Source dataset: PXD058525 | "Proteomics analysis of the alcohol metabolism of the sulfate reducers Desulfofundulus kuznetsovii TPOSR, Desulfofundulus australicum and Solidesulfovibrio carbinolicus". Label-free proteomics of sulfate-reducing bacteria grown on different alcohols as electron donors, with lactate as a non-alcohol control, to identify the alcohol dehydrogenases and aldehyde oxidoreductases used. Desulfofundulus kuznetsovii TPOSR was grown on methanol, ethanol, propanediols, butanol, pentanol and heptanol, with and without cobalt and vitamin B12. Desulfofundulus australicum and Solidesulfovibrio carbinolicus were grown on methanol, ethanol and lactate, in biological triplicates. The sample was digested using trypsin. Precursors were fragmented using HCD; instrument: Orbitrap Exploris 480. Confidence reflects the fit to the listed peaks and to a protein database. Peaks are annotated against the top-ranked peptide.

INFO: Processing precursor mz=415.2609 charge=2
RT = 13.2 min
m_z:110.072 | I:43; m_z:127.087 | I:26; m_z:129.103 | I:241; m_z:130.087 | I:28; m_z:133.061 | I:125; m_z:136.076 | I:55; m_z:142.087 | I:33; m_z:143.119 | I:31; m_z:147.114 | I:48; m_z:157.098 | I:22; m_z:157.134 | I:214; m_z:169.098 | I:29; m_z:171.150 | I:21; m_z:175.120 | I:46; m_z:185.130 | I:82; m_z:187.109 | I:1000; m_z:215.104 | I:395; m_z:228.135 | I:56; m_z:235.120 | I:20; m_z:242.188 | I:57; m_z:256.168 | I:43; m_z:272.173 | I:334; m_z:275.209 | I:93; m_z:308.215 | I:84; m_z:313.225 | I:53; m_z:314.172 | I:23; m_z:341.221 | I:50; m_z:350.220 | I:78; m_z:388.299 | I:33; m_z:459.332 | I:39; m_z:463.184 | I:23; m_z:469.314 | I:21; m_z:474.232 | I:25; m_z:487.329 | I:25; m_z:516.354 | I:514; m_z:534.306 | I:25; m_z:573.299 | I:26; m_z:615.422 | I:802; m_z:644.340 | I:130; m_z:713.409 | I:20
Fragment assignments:
ion	m/z
y_1	147.114
y_2	275.209
y_4	459.332
y_5	516.354
y_6	615.422
y_6^2	308.215
b_2	215.104
b_3	314.172
y_1-18	129.103
y_1-17	130.087
a_2	187.109
VG internal	157.098
AL-28 internal	157.134
AL internal	185.130
VGA internal	228.135
LK internal	242.188
VVG internal	256.168
ALK internal	313.225
VGAL internal	341.221
Candidate sequences: {"DVVGALKK": "high"}
Chemical formula: C37H68N10O11
Monoisotopic mass: 828.5069 Da
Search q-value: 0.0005
Protein: mannose-1-phosphate guanylyltransferase (C3Y92_08215, A0A4P6HK04)
Protein positions: 344-351
Observed mass: 828.507 Da